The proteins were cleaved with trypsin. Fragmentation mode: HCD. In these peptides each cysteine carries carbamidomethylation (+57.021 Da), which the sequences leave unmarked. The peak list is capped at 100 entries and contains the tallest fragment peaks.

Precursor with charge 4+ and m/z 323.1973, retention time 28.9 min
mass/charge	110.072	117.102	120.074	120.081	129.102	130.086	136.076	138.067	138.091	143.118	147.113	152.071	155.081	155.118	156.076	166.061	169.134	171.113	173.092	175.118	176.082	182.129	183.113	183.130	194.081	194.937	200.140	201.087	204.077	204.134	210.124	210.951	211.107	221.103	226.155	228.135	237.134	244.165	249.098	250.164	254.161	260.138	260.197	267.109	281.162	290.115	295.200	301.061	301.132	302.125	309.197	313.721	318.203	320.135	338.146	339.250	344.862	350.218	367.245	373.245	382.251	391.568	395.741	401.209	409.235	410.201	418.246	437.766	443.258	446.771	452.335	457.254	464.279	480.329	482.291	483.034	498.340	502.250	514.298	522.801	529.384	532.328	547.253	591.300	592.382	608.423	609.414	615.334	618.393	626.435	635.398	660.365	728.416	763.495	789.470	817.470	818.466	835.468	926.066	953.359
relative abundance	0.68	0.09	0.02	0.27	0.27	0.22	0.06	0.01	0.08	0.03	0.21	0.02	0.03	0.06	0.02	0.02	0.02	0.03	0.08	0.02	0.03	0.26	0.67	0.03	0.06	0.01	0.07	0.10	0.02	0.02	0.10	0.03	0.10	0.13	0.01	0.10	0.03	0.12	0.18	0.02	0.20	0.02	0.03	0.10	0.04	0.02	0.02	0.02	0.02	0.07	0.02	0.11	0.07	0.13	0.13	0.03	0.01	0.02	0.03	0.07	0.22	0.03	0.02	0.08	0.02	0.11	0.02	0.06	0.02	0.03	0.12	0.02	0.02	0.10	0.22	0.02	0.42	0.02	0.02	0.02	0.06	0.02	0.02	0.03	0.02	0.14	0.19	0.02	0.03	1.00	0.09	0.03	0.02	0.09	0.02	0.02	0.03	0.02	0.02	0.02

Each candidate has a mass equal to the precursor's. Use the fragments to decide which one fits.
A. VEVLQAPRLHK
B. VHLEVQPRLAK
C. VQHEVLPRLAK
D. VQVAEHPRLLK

Answer: D
Matched b and y ions: 1 for A, 3 for B, 3 for C and 10 for D.

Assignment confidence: near certain
Peak assignments:
- imm. H, 110.072
- y(1)-H2O, 129.102
- y(1)-NH3, 130.086
- y(1), 147.113
- a(2), 200.140
- b(2)-H2O, 210.124
- b(2)-NH3, 211.107
- b(2), 228.135
- y(2), 260.197
- y(5)^2+, 313.721
- internal AEH-H2O, 320.135
- internal AEH, 338.146
- internal PRL, 367.245
- y(6)^2+, 382.251
- y(7)-H2O^2+, 437.766
- y(7)^2+, 446.771
- internal PRLL, 480.329
- y(8)^2+, 482.291
- y(4), 529.384
- y(5)-NH3, 609.414
- y(5), 626.435
- y(6), 763.495